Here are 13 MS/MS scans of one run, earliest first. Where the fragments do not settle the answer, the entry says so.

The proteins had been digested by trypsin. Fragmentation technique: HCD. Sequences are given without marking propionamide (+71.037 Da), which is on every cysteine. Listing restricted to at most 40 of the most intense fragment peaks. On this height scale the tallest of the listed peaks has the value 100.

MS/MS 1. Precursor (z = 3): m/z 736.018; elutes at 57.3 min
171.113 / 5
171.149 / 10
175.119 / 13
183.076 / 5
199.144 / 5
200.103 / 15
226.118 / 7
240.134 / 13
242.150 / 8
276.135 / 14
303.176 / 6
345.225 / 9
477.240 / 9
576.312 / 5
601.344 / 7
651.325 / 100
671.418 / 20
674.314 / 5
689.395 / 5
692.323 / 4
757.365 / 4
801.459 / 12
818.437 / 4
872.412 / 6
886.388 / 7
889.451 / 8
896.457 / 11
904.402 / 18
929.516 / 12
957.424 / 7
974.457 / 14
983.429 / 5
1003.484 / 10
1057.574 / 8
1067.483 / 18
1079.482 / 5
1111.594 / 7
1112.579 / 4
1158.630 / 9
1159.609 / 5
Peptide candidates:
  EKGFTEPDPRDDLSGTDVAR via the M+1 peak [fairly confident]
Peak labels:
171.113 / 5 <int. VA>
171.149 / 10 <?>
175.119 / 13 <y1>
183.076 / 5 <?>
199.144 / 5 <?>
200.103 / 15 <?>
226.118 / 7 <?>
240.134 / 13 <b2-H2O>
242.150 / 8 <?>
276.135 / 14 <?>
303.176 / 6 <?>
345.225 / 9 <y3>
477.240 / 9 <?>
576.312 / 5 <?>
601.344 / 7 <?>
651.325 / 100 <y12++>
671.418 / 20 <?>
674.314 / 5 <b6-H2O>
689.395 / 5 <?>
692.323 / 4 <b6>
757.365 / 4 <y14++>
801.459 / 12 <?>
818.437 / 4 <y8>
872.412 / 6 <y16++>
886.388 / 7 <b8-H2O>
889.451 / 8 <?>
896.457 / 11 <?>
904.402 / 18 <b8>
929.516 / 12 <?>
957.424 / 7 <?>
974.457 / 14 <y18++>
983.429 / 5 <?>
1003.484 / 10 <?>
1057.574 / 8 <?>
1067.483 / 18 <?>
1079.482 / 5 <?>
1111.594 / 7 <?>
1112.579 / 4 <?>
1158.630 / 9 <?>
1159.609 / 5 <?>

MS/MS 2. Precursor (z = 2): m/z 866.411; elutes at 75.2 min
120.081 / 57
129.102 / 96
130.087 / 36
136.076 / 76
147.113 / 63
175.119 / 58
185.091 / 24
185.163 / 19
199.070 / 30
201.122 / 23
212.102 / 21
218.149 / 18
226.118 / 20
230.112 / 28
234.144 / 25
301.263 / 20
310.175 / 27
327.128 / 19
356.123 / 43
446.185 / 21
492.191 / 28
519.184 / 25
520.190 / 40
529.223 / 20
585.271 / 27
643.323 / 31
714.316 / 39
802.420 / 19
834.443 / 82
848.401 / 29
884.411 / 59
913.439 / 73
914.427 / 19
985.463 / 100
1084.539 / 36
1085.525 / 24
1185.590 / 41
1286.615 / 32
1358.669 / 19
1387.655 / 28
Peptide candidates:
  DTQTTTVTGIEM[Dioxidation]FQK [fairly confident]
Peak labels:
120.081 / 57 <imm. F>
129.102 / 96 <y1-H2O>
130.087 / 36 <y1-NH3>
136.076 / 76 <?>
147.113 / 63 <y1>
175.119 / 58 <?>
185.091 / 24 <?>
185.163 / 19 <?>
199.070 / 30 <b2-H2O>
201.122 / 23 <int. TV>
212.102 / 21 <int. TQ-H2O>
218.149 / 18 <?>
226.118 / 20 <?>
230.112 / 28 <int. TQ>
234.144 / 25 <?>
301.263 / 20 <?>
310.175 / 27 <?>
327.128 / 19 <b3-H2O>
356.123 / 43 <?>
446.185 / 21 <b4>
492.191 / 28 <?>
519.184 / 25 <?>
520.190 / 40 <?>
529.223 / 20 <b5-H2O>
585.271 / 27 <y4>
643.323 / 31 <?>
714.316 / 39 <y5>
802.420 / 19 <?>
834.443 / 82 <?>
848.401 / 29 <b8>
884.411 / 59 <y7>
913.439 / 73 <?>
914.427 / 19 <?>
985.463 / 100 <y8>
1084.539 / 36 <y9>
1085.525 / 24 <?>
1185.590 / 41 <y10>
1286.615 / 32 <y11>
1358.669 / 19 <?>
1387.655 / 28 <y12>

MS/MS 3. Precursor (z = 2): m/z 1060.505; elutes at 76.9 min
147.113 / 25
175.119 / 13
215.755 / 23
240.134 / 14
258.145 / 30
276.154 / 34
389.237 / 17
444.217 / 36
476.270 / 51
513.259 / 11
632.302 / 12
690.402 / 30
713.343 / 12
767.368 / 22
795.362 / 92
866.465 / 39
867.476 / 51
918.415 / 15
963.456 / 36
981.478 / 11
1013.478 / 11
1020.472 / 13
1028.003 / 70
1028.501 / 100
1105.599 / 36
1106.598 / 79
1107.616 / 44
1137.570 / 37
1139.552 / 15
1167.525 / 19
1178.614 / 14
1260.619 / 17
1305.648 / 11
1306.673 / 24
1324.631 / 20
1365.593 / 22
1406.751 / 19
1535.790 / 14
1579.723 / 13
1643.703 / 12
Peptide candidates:
  ARTDSTYPAGFM[Oxidation]DTISIEK via the M+1 peak [confident]
Peak labels:
147.113 / 25 <y1>
175.119 / 13 <?>
215.755 / 23 <?>
240.134 / 14 <?>
258.145 / 30 <y2-H2O>
276.154 / 34 <y2>
389.237 / 17 <y3>
444.217 / 36 <b4>
476.270 / 51 <y4>
513.259 / 11 <?>
632.302 / 12 <b6>
690.402 / 30 <y6>
713.343 / 12 <?>
767.368 / 22 <a7>
795.362 / 92 <b7>
866.465 / 39 <?>
867.476 / 51 <?>
918.415 / 15 <?>
963.456 / 36 <b9>
981.478 / 11 <?>
1013.478 / 11 <?>
1020.472 / 13 <b10>
1028.003 / 70 <p-CH4SO++>
1028.501 / 100 <p-CH4SO++ iso1>
1105.599 / 36 <?>
1106.598 / 79 <?>
1107.616 / 44 <?>
1137.570 / 37 <?>
1139.552 / 15 <y10-NH3>
1167.525 / 19 <b11>
1178.614 / 14 <?>
1260.619 / 17 <?>
1305.648 / 11 <?>
1306.673 / 24 <?>
1324.631 / 20 <y12>
1365.593 / 22 <?>
1406.751 / 19 <?>
1535.790 / 14 <?>
1579.723 / 13 <?>
1643.703 / 12 <?>

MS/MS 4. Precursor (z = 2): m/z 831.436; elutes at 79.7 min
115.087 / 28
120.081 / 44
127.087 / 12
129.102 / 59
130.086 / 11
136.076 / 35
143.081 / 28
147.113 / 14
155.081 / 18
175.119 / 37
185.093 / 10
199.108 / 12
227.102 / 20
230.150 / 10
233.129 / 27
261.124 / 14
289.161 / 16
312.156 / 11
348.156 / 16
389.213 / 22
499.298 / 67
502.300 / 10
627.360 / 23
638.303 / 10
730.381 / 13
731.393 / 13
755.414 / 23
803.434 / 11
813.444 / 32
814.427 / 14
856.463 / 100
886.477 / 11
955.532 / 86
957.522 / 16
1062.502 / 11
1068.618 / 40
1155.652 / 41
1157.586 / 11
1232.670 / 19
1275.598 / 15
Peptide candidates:
  STGPYSLVTQQPLGGR via the M+1 peak [confident]
Peak labels:
115.087 / 28 <?>
120.081 / 44 <?>
127.087 / 12 <int. GP-CO>
129.102 / 59 <?>
130.086 / 11 <?>
136.076 / 35 <imm. Y>
143.081 / 28 <?>
147.113 / 14 <?>
155.081 / 18 <int. GP>
175.119 / 37 <y1>
185.093 / 10 <?>
199.108 / 12 <?>
227.102 / 20 <?>
230.150 / 10 <?>
233.129 / 27 <int. PY-CO>
261.124 / 14 <int. PY>
289.161 / 16 <y3>
312.156 / 11 <?>
348.156 / 16 <int. PYS>
389.213 / 22 <?>
499.298 / 67 <y5>
502.300 / 10 <?>
627.360 / 23 <y6>
638.303 / 10 <?>
730.381 / 13 <?>
731.393 / 13 <?>
755.414 / 23 <y7>
803.434 / 11 <?>
813.444 / 32 <?>
814.427 / 14 <?>
856.463 / 100 <y8>
886.477 / 11 <?>
955.532 / 86 <y9>
957.522 / 16 <?>
1062.502 / 11 <?>
1068.618 / 40 <y10>
1155.652 / 41 <y11>
1157.586 / 11 <?>
1232.670 / 19 <?>
1275.598 / 15 <?>

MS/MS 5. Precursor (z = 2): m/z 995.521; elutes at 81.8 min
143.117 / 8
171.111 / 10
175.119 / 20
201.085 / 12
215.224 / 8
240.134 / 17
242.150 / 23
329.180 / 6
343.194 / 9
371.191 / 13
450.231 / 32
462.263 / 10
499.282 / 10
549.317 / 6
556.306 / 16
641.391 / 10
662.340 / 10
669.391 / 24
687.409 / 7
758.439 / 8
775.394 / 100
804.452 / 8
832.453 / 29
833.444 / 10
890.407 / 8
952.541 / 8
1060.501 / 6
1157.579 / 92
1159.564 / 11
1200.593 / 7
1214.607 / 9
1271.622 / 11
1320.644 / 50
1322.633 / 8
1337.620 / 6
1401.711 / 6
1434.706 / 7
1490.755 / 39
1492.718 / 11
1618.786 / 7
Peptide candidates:
  GIAEKGIYPAVDPLDSTSR via the M+1 peak [confident]
Peak labels:
143.117 / 8 <a2>
171.111 / 10 <b2>
175.119 / 20 <y1>
201.085 / 12 <int. AE>
215.224 / 8 <?>
240.134 / 17 <?>
242.150 / 23 <b3>
329.180 / 6 <int. AEK>
343.194 / 9 <a4>
371.191 / 13 <b4>
450.231 / 32 <y4>
462.263 / 10 <?>
499.282 / 10 <b5>
549.317 / 6 <?>
556.306 / 16 <b6>
641.391 / 10 <?>
662.340 / 10 <?>
669.391 / 24 <b7>
687.409 / 7 <?>
758.439 / 8 <?>
775.394 / 100 <y7>
804.452 / 8 <?>
832.453 / 29 <b8>
833.444 / 10 <?>
890.407 / 8 <y8>
952.541 / 8 <?>
1060.501 / 6 <?>
1157.579 / 92 <y11>
1159.564 / 11 <?>
1200.593 / 7 <?>
1214.607 / 9 <?>
1271.622 / 11 <?>
1320.644 / 50 <y12>
1322.633 / 8 <?>
1337.620 / 6 <?>
1401.711 / 6 <?>
1434.706 / 7 <?>
1490.755 / 39 <y14>
1492.718 / 11 <?>
1618.786 / 7 <?>

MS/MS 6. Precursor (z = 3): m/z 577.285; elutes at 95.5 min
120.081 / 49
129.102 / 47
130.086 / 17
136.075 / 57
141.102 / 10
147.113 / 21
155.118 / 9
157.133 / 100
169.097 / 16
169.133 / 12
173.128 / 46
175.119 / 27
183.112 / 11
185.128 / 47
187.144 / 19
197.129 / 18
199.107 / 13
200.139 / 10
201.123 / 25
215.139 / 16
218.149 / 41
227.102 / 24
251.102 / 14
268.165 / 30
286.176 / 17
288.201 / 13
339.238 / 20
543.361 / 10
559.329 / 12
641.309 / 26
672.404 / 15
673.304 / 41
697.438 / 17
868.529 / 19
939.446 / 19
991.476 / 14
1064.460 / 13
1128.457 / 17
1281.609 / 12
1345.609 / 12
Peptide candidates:
  ALTVPELTQQM[Oxidation]FDAK, carrying a sodium ion in place of a proton (+21.982 Da) at an undetermined site [tentative]
Peak labels:
120.081 / 49 <imm. F>
129.102 / 47 <y1-H2O>
130.086 / 17 <y1-NH3>
136.075 / 57 <?>
141.102 / 10 <?>
147.113 / 21 <y1>
155.118 / 9 <?>
157.133 / 100 <a2>
169.097 / 16 <?>
169.133 / 12 <int. VP-CO>
173.128 / 46 <?>
175.119 / 27 <?>
183.112 / 11 <?>
185.128 / 47 <b2>
187.144 / 19 <int. LT-CO>
197.129 / 18 <int. VP>
199.107 / 13 <int. PE-CO>
200.139 / 10 <y2-H2O>
201.123 / 25 <y2-NH3>
215.139 / 16 <int. LT>
218.149 / 41 <y2>
227.102 / 24 <int. PE>
251.102 / 14 <?>
268.165 / 30 <b3-H2O>
286.176 / 17 <b3>
288.201 / 13 <?>
339.238 / 20 <?>
543.361 / 10 <?>
559.329 / 12 <?>
641.309 / 26 <y11-CH4SO++>
672.404 / 15 <?>
673.304 / 41 <y11++>
697.438 / 17 <?>
868.529 / 19 <?>
939.446 / 19 <?>
991.476 / 14 <?>
1064.460 / 13 <?>
1128.457 / 17 <?>
1281.609 / 12 <y11-CH4SO>
1345.609 / 12 <y11>

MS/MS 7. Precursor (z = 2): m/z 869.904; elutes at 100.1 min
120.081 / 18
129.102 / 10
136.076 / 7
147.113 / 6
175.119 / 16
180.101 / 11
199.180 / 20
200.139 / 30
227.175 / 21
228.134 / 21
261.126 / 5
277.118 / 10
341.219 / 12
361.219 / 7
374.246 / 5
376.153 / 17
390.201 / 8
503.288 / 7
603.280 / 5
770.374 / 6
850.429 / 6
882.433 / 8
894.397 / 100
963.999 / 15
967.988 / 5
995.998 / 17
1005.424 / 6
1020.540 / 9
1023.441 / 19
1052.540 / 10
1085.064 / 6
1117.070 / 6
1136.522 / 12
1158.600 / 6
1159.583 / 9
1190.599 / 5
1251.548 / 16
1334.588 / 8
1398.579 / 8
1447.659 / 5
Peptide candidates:
  NILM[Oxidation]DLEPGTM[Dioxidation]DSVR [fairly confident]
Peak labels:
120.081 / 18 <?>
129.102 / 10 <?>
136.076 / 7 <?>
147.113 / 6 <?>
175.119 / 16 <y1>
180.101 / 11 <?>
199.180 / 20 <int. IL-CO>
200.139 / 30 <a2>
227.175 / 21 <int. IL>
228.134 / 21 <b2>
261.126 / 5 <int. LM[Oxidation]>
277.118 / 10 <?>
341.219 / 12 <b3>
361.219 / 7 <y3>
374.246 / 5 <?>
376.153 / 17 <int. LM[Oxidation]D>
390.201 / 8 <?>
503.288 / 7 <?>
603.280 / 5 <b5>
770.374 / 6 <?>
850.429 / 6 <?>
882.433 / 8 <?>
894.397 / 100 <y8>
963.999 / 15 <?>
967.988 / 5 <?>
995.998 / 17 <?>
1005.424 / 6 <y9-H2O>
1020.540 / 9 <?>
1023.441 / 19 <y9>
1052.540 / 10 <?>
1085.064 / 6 <?>
1117.070 / 6 <?>
1136.522 / 12 <y10>
1158.600 / 6 <?>
1159.583 / 9 <?>
1190.599 / 5 <?>
1251.548 / 16 <y11>
1334.588 / 8 <y12-CH4SO>
1398.579 / 8 <y12>
1447.659 / 5 <?>

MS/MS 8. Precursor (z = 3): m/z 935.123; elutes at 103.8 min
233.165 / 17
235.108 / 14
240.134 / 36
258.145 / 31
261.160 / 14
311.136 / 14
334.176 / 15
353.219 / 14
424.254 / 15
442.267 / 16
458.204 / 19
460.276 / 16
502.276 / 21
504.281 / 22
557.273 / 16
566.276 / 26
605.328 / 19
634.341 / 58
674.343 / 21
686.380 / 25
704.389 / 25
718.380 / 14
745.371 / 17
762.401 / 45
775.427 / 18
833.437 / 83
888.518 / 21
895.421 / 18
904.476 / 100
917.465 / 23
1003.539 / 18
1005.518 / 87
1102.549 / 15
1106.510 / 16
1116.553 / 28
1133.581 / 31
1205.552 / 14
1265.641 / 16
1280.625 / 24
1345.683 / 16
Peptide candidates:
  EKLAYVALDFDQEM[Oxidation]QTAAQSSALEK via the M+1 peak [confident]
Peak labels:
233.165 / 17 <?>
235.108 / 14 <int. AY>
240.134 / 36 <b2-H2O>
258.145 / 31 <b2>
261.160 / 14 <?>
311.136 / 14 <?>
334.176 / 15 <int. AYV>
353.219 / 14 <b3-H2O>
424.254 / 15 <b4-H2O>
442.267 / 16 <b4>
458.204 / 19 <?>
460.276 / 16 <y4>
502.276 / 21 <b9++>
504.281 / 22 <?>
557.273 / 16 <?>
566.276 / 26 <?>
605.328 / 19 <b5>
634.341 / 58 <y6>
674.343 / 21 <?>
686.380 / 25 <b6-H2O>
704.389 / 25 <?>
718.380 / 14 <?>
745.371 / 17 <y7-NH3>
762.401 / 45 <y7>
775.427 / 18 <b7>
833.437 / 83 <y8>
888.518 / 21 <b8>
895.421 / 18 <?>
904.476 / 100 <y9>
917.465 / 23 <?>
1003.539 / 18 <b9>
1005.518 / 87 <y10>
1102.549 / 15 <?>
1106.510 / 16 <?>
1116.553 / 28 <y11-NH3>
1133.581 / 31 <y11>
1205.552 / 14 <?>
1265.641 / 16 <b11>
1280.625 / 24 <y12>
1345.683 / 16 <?>

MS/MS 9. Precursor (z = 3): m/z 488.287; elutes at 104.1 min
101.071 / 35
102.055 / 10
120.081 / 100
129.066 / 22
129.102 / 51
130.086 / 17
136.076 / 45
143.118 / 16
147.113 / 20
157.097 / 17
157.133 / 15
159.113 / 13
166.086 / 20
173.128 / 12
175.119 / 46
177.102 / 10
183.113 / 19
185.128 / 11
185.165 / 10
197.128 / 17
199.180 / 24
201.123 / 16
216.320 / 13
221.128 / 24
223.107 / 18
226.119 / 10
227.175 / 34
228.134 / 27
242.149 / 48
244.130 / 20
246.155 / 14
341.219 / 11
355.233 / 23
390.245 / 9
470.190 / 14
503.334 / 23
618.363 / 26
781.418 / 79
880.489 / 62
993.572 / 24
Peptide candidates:
  GAVGALLVYDISKR via the M+1 peak [confident]
Peak labels:
101.071 / 35 <a2>
102.055 / 10 <?>
120.081 / 100 <?>
129.066 / 22 <b2>
129.102 / 51 <?>
130.086 / 17 <?>
136.076 / 45 <imm. Y>
143.118 / 16 <?>
147.113 / 20 <?>
157.097 / 17 <?>
157.133 / 15 <?>
159.113 / 13 <?>
166.086 / 20 <?>
173.128 / 12 <?>
175.119 / 46 <y1>
177.102 / 10 <?>
183.113 / 19 <?>
185.128 / 11 <?>
185.165 / 10 <?>
197.128 / 17 <?>
199.180 / 24 <?>
201.123 / 16 <?>
216.320 / 13 <?>
221.128 / 24 <?>
223.107 / 18 <?>
226.119 / 10 <?>
227.175 / 34 <?>
228.134 / 27 <b3>
242.149 / 48 <int. GAL>
244.130 / 20 <?>
246.155 / 14 <?>
341.219 / 11 <int. VGAL>
355.233 / 23 <int. GALL>
390.245 / 9 <y3>
470.190 / 14 <?>
503.334 / 23 <y4>
618.363 / 26 <y5>
781.418 / 79 <y6>
880.489 / 62 <y7>
993.572 / 24 <y8>

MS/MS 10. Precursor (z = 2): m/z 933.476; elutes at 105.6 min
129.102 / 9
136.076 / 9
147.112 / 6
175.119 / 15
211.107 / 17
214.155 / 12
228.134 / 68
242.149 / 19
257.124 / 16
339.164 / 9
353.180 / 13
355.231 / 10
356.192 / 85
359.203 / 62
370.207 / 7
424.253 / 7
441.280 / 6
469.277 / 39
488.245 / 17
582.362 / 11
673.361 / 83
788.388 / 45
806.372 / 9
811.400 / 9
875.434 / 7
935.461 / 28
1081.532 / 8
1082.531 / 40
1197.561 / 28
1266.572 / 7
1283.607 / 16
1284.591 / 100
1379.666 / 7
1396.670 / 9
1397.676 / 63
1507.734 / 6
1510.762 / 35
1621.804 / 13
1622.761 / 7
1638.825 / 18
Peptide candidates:
  VQQLLSDFFN[Deamidated]GKEPSR [confident]
Peak labels:
129.102 / 9 <?>
136.076 / 9 <?>
147.112 / 6 <?>
175.119 / 15 <y1>
211.107 / 17 <b2-NH3>
214.155 / 12 <int. QL-CO>
228.134 / 68 <b2>
242.149 / 19 <int. QL>
257.124 / 16 <int. QQ>
339.164 / 9 <b3-NH3>
353.180 / 13 <?>
355.231 / 10 <int. QLL>
356.192 / 85 <b3>
359.203 / 62 <y3>
370.207 / 7 <int. QQL>
424.253 / 7 <?>
441.280 / 6 <a4>
469.277 / 39 <b4>
488.245 / 17 <y4>
582.362 / 11 <b5>
673.361 / 83 <y6>
788.388 / 45 <y7>
806.372 / 9 <?>
811.400 / 9 <y14-NH3++>
875.434 / 7 <y15-NH3++>
935.461 / 28 <y8>
1081.532 / 8 <?>
1082.531 / 40 <y9>
1197.561 / 28 <y10>
1266.572 / 7 <y11-H2O>
1283.607 / 16 <?>
1284.591 / 100 <y11>
1379.666 / 7 <y12-H2O>
1396.670 / 9 <?>
1397.676 / 63 <y12>
1507.734 / 6 <b13>
1510.762 / 35 <y13>
1621.804 / 13 <y14-NH3>
1622.761 / 7 <?>
1638.825 / 18 <y14>

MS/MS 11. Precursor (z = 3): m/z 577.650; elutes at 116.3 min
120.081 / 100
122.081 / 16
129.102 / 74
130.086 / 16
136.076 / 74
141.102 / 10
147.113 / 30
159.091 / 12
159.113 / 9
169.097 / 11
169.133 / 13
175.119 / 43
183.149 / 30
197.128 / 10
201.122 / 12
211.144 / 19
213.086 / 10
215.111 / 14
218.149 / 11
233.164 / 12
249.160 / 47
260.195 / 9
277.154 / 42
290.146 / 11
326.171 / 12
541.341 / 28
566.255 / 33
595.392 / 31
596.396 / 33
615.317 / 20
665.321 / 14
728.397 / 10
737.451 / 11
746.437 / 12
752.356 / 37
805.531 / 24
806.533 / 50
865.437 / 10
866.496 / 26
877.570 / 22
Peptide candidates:
  KGEIIPVEISVFEDR [confident]
Termini: one end was not made by the enzyme
Peak labels:
120.081 / 100 <imm. F>
122.081 / 16 <?>
129.102 / 74 <?>
130.086 / 16 <?>
136.076 / 74 <?>
141.102 / 10 <?>
147.113 / 30 <?>
159.091 / 12 <?>
159.113 / 9 <?>
169.097 / 11 <b2-NH3>
169.133 / 13 <?>
175.119 / 43 <y1>
183.149 / 30 <?>
197.128 / 10 <?>
201.122 / 12 <?>
211.144 / 19 <?>
213.086 / 10 <?>
215.111 / 14 <?>
218.149 / 11 <?>
233.164 / 12 <?>
249.160 / 47 <?>
260.195 / 9 <?>
277.154 / 42 <?>
290.146 / 11 <y2>
326.171 / 12 <int. PVE>
541.341 / 28 <b5>
566.255 / 33 <y4>
595.392 / 31 <?>
596.396 / 33 <?>
615.317 / 20 <?>
665.321 / 14 <y5>
728.397 / 10 <?>
737.451 / 11 <b7>
746.437 / 12 <?>
752.356 / 37 <y6>
805.531 / 24 <?>
806.533 / 50 <?>
865.437 / 10 <y7>
866.496 / 26 <b8>
877.570 / 22 <?>

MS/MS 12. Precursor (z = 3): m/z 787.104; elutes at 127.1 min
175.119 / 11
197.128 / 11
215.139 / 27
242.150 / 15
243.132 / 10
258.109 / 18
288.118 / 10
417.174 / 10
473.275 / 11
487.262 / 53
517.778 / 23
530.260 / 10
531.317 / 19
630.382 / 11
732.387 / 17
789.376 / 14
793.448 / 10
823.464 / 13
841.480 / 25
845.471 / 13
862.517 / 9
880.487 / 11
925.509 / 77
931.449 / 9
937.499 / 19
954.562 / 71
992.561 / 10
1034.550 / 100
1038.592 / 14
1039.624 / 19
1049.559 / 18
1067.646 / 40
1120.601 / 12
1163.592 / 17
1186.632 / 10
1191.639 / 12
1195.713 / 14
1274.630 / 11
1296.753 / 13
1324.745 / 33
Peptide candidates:
  LLREELSLLQEPGSYVGEVVK via the M+1 peak [confident]
Peak labels:
175.119 / 11 <?>
197.128 / 11 <?>
215.139 / 27 <int. EL-CO>
242.150 / 15 <int. LQ>
243.132 / 10 <int. EL>
258.109 / 18 <int. QE>
288.118 / 10 <?>
417.174 / 10 <?>
473.275 / 11 <?>
487.262 / 53 <?>
517.778 / 23 <y10++>
530.260 / 10 <?>
531.317 / 19 <y5>
630.382 / 11 <y6>
732.387 / 17 <?>
789.376 / 14 <?>
793.448 / 10 <y7>
823.464 / 13 <b7-H2O>
841.480 / 25 <b7>
845.471 / 13 <?>
862.517 / 9 <?>
880.487 / 11 <y8>
925.509 / 77 <?>
931.449 / 9 <?>
937.499 / 19 <y9>
954.562 / 71 <b8>
992.561 / 10 <?>
1034.550 / 100 <y10>
1038.592 / 14 <?>
1039.624 / 19 <?>
1049.559 / 18 <?>
1067.646 / 40 <b9>
1120.601 / 12 <?>
1163.592 / 17 <y11>
1186.632 / 10 <?>
1191.639 / 12 <?>
1195.713 / 14 <b10>
1274.630 / 11 <y12-NH3>
1296.753 / 13 <a11>
1324.745 / 33 <b11>

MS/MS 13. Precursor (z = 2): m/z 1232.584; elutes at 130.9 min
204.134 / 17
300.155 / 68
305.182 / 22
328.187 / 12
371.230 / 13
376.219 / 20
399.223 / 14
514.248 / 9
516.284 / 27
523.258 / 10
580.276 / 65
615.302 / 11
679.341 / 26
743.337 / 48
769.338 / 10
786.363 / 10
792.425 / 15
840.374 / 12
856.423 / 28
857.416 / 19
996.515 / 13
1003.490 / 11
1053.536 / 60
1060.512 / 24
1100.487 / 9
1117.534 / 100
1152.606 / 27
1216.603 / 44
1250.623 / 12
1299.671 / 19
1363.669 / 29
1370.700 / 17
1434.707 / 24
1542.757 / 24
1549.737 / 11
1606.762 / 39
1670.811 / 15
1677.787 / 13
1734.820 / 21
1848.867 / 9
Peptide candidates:
  ADLVDTNGAGDAFVGGFLYGM[Oxidation]ATGK via the M+1 peak [confident]
Peak labels:
204.134 / 17 <y2>
300.155 / 68 <b3>
305.182 / 22 <y3>
328.187 / 12 <int. DLV>
371.230 / 13 <a4>
376.219 / 20 <y4>
399.223 / 14 <b4>
514.248 / 9 <b5>
516.284 / 27 <?>
523.258 / 10 <y5>
580.276 / 65 <y6>
615.302 / 11 <b6>
679.341 / 26 <y7-CH4SO>
743.337 / 48 <y7>
769.338 / 10 <b8-NH3>
786.363 / 10 <b8>
792.425 / 15 <y8-CH4SO>
840.374 / 12 <b9-NH3>
856.423 / 28 <y8>
857.416 / 19 <?>
996.515 / 13 <y10-CH4SO>
1003.490 / 11 <y9>
1053.536 / 60 <y11-CH4SO>
1060.512 / 24 <y10>
1100.487 / 9 <b12>
1117.534 / 100 <y11>
1152.606 / 27 <y12-CH4SO>
1216.603 / 44 <y12>
1250.623 / 12 <?>
1299.671 / 19 <y13-CH4SO>
1363.669 / 29 <y13>
1370.700 / 17 <?>
1434.707 / 24 <y14>
1542.757 / 24 <y16-CH4SO>
1549.737 / 11 <y15>
1606.762 / 39 <y16>
1670.811 / 15 <y18-CH4SO>
1677.787 / 13 <y17>
1734.820 / 21 <y18>
1848.867 / 9 <y19>